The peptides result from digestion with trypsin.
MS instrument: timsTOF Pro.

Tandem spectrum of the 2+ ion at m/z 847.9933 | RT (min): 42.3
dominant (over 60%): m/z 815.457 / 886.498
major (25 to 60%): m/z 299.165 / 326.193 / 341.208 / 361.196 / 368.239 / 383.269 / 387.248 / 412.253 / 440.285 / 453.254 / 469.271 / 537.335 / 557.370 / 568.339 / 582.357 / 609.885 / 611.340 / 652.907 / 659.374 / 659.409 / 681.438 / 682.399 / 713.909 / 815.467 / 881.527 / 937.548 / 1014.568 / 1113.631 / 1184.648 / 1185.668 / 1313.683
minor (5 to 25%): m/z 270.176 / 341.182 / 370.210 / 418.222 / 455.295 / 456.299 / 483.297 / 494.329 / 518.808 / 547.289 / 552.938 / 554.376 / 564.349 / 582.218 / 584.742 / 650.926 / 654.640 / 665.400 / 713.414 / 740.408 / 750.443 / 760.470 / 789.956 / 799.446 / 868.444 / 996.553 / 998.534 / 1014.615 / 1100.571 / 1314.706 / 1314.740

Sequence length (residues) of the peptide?
A total of 18 residues.

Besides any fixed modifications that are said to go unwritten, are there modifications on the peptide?
No modification to report.

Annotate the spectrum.
418.222 [y4], 659.374 [y6], 815.467 [y8], 886.498 [y9], 1014.568 [y10], 1113.631 [y11], 1184.648 [y12], 713.414 [y15²⁺], 270.176 [b3], 383.269 [b4], 440.285 [b5], 582.357 [b7], 681.438 [b8], 937.548 [b11], 996.553 [y10-H2O], 740.408 [y16-NH3²⁺], 789.956 [y17-NH3²⁺], 564.349 [b7-H2O], 370.210 [int AAVQ]

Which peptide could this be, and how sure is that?
VVALGAAVQAGVLQGDVK [almost certain, 99%]

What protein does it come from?
Chaperone protein DnaK (dnaK, P20442), residues 365 to 382.